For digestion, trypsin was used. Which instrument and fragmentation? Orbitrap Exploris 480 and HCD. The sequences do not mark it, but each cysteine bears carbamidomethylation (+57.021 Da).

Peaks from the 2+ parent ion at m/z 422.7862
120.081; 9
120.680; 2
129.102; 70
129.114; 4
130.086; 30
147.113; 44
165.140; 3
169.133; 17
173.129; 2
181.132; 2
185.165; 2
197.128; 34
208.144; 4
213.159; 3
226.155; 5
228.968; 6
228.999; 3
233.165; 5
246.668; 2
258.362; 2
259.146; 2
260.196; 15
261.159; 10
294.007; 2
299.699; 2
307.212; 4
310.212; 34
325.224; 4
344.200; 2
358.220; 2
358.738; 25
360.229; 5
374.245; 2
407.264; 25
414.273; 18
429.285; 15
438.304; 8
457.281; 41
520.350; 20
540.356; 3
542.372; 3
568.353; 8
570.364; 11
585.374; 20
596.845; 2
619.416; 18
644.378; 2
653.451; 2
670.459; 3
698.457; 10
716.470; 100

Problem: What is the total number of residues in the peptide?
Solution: Length: 7 residues.

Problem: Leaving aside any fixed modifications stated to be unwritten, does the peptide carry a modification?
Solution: No.

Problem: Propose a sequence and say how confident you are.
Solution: KPVIFIK
Chance of being right: 99%

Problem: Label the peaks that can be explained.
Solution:
* 147.113 = y1
* 260.196 = y2
* 407.264 = y3
* 520.350 = y4
* 619.416 = y5
* 310.212 = y5++
* 716.470 = y6
* 358.738 = y6++
* 226.155 = b2
* 325.224 = b3
* 438.304 = b4
* 585.374 = b5
* 698.457 = b6
* 129.102 = y1-H2O
* 130.086 = y1-NH3
* 208.144 = b2-H2O
* 307.212 = b3-H2O
* 568.353 = b5-NH3
* 670.459 = a6
* 414.273 = prec-NH3++
* 169.133 = int. PV-CO
* 185.165 = int. VI-CO
* 197.128 = int. PV
* 213.159 = int. VI
* 233.165 = int. IF-CO
* 261.159 = int. IF
* 360.229 = int. VIF
* 374.245 = int. IFI
* 457.281 = int. PVIF
* 570.364 = int. PVIFI
* 120.081 = F immonium

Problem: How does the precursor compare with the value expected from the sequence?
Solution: Expected m/z 422.7864; deviation -0.4 ppm.

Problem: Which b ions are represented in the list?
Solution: b2, b3, b4, b5 and b6.

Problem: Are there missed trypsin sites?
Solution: Count: 0.